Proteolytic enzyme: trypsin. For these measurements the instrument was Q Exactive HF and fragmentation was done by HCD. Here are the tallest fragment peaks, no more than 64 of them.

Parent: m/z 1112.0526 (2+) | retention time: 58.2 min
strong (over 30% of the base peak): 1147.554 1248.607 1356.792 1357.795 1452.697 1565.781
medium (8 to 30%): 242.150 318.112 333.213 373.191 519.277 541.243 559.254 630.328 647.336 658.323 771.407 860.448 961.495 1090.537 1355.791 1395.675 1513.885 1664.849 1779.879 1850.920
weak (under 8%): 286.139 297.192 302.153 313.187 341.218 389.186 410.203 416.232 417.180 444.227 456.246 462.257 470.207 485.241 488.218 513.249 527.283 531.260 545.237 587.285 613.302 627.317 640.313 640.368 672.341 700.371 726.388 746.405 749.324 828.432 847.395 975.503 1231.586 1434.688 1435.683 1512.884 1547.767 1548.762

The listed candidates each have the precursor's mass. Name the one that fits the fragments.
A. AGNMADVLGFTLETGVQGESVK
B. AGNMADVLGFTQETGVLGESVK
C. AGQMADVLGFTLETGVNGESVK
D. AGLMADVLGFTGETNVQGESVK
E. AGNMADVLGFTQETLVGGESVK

AGLMADVLGFTGETNVQGESVK, candidate D. The counts of b and y ions that match are 5 for A, 3 for B, 4 for C, 24 for D and 4 for E.

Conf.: very strong
Marked peaks:
| m/z | ion |
|---|---|
| 242.150 | b3 |
| 286.139 | internal ADV |
| 302.153 | internal GLM |
| 318.112 | internal MAD |
| 333.213 | y3 |
| 373.191 | b4 |
| 416.232 | a5 |
| 417.180 | internal MADV |
| 444.227 | b5 |
| 462.257 | y4 |
| 519.277 | y5 |
| 531.260 | a6 |
| 541.243 | b6-H2O |
| 559.254 | b6 |
| 630.328 | a7 |
| 640.313 | b7-H2O |
| 647.336 | y6 |
| 658.323 | b7 |
| 746.405 | y7 |
| 771.407 | b8 |
| 828.432 | b9 |
| 860.448 | y8 |
| 961.495 | y9 |
| 975.503 | b10 |
| 1090.537 | y10 |
| 1147.554 | y11 |
| 1231.586 | y12-NH3 |
| 1248.607 | y12 |
| 1395.675 | y13 |
| 1434.688 | y14-H2O |
| 1435.683 | y14-NH3 |
| 1452.697 | y14 |
| 1547.767 | y15-H2O |
| 1548.762 | y15-NH3 |
| 1565.781 | y15 |
| 1664.849 | y16 |
| 1779.879 | y17 |
| 1850.920 | y18 |